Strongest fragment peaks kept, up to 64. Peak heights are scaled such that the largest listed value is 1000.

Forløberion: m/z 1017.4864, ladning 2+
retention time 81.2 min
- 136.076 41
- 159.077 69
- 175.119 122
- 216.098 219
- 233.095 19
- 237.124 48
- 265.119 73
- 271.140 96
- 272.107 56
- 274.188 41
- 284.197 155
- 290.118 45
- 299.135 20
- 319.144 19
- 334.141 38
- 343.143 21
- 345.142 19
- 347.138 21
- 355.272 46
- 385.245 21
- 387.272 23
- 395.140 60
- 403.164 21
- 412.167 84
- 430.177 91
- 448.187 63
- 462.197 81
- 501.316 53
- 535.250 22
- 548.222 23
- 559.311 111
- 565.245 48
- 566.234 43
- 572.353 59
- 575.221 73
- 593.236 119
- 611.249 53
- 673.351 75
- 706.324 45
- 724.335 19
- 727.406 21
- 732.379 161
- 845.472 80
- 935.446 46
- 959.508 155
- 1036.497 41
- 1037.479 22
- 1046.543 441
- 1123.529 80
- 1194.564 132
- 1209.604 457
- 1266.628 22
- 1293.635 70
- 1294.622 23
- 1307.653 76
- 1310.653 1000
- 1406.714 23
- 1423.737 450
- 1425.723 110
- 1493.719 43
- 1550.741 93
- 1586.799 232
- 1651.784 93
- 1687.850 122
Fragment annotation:
y1: 175.119
y2: 274.188
y3: 387.272
y4: 501.316
y5: 572.353
y6: 732.379
y7: 845.472
y8: 959.508
y9: 1046.543
y10: 1209.604
y11: 1310.653
y12: 1423.737
y13: 1586.799
y14: 1687.850
b2: 159.077
b3: 216.098
b4: 347.138
b5: 448.187
b6: 611.249
b7: 724.335
y11-17: 1293.635
y12-17: 1406.714
b5-18: 430.177
b6-18: 593.236
b7-18: 706.324
a4: 319.144
internal MT: 233.095
internal TY-28: 237.124
internal TY: 265.119
internal GMT-18: 272.107
internal GMT: 290.118
Y immonium: 136.076
Potential peptides: {"SAGMTYITYSNLC[+57.0215]ANLVR": "strong"}
Modified residues: carbamidomethylation on C13
Bonds covered: 16 of 17
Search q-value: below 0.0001
Order not shown by the fragments: S1-A2

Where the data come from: The sample originates from Solanum lycopersicum. Experimental condition: strain: Micro-Tom; material: stamens from 10 mm floral buds. Protease used: trypsin. For these measurements the instrument was Q Exactive.